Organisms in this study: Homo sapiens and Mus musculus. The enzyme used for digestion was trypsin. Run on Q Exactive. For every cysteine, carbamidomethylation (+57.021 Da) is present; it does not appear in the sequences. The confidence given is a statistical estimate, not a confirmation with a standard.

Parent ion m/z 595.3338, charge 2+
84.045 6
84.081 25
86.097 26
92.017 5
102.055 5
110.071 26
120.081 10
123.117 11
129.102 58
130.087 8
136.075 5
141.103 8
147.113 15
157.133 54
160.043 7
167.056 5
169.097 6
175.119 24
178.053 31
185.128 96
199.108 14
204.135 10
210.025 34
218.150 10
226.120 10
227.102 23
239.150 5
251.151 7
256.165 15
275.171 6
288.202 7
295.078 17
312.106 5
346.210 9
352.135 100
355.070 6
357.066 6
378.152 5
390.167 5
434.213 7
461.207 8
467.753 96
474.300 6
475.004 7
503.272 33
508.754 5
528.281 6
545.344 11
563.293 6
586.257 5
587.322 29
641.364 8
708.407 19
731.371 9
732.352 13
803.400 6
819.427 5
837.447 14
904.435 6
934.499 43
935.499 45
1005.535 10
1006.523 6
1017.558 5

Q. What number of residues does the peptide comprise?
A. Residues: 12.

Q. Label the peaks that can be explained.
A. {"147.113": "y1+ +K", "204.135": "y2+ +G", "275.171": "y3+ +A", "346.210": "y4+ +A", "474.300": "y5+ +K", "545.344": "y6+ +A", "708.407": "y7+ +Y", "837.447": "y8+ +E", "934.499": "y9+ +P", "467.753": "y9++", "1005.535": "y10+ +A", "503.272": "y10++", "185.128": "b2+ +AL", "256.165": "b3+ +A", "129.102": "y1-H2O+", "130.087": "y1-NH3+", "819.427": "y8-H2O+", "157.133": "a2+", "141.103": "int(AP-CO)", "169.097": "int(AP)", "199.108": "int(PE-CO)", "227.102": "int(PE)", "390.167": "int(PEY)", "461.207": "int(APEY)", "84.045": "E-H2O immonium", "84.081": "K-NH3 immonium", "86.097": "L/I immonium", "102.055": "E immonium", "136.075": "Y immonium", "935.499": "y9+ isotope"}

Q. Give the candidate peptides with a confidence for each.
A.
1. ALAPEYAKAAGK (0.99)

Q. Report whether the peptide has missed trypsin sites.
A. The enzyme failed to cut after K8, giving a count of 1.

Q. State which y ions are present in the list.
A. y1, y2, y3, y4, y5, y6, y7, y8, y9 and y10.

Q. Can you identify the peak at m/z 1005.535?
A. The identity of the m/z 1005.535 peak is y10+: the last 10 residues (APEYAKAAGK), charge 1+.

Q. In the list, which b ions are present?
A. b2 and b3.